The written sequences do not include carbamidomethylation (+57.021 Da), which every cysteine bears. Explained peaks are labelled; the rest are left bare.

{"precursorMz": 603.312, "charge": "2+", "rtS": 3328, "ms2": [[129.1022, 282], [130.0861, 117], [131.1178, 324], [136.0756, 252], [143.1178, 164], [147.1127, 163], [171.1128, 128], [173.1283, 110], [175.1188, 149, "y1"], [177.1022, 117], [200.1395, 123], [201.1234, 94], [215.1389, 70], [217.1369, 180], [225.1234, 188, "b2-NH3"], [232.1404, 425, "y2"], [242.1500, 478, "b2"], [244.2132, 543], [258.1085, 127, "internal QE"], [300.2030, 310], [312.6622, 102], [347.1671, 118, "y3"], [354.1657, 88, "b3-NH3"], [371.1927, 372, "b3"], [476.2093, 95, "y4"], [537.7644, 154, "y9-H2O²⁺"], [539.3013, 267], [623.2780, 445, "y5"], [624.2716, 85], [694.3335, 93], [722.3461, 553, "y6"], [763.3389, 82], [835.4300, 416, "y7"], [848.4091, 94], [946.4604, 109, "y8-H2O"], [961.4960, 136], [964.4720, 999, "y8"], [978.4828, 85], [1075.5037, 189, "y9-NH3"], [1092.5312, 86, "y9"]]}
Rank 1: IQEIVFEN[Deamidated]GR (99%)
Calculated mass: 1204.6088 Da
Matched intensity: 56%
Bond coverage: 9 of 9
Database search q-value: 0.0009
Measured neutral mass: 1204.609 Da
Order taken from the database: none

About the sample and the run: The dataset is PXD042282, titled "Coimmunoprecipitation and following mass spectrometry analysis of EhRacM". Sampled organism(s): Entamoeba histolytica HM-1:IMSS. Conditions of this sample: strain: HM-1:IMSS; material: trophozoites; genotype: empty vector (pEhEx-HA mock); treatment: DSP crosslinking; medium: BIS medium; extract: anti-HA co-immunoprecipitation eluate. The digesting enzyme was trypsin. The mass spectrometer used for acquisition was Orbitrap Fusion Lumos.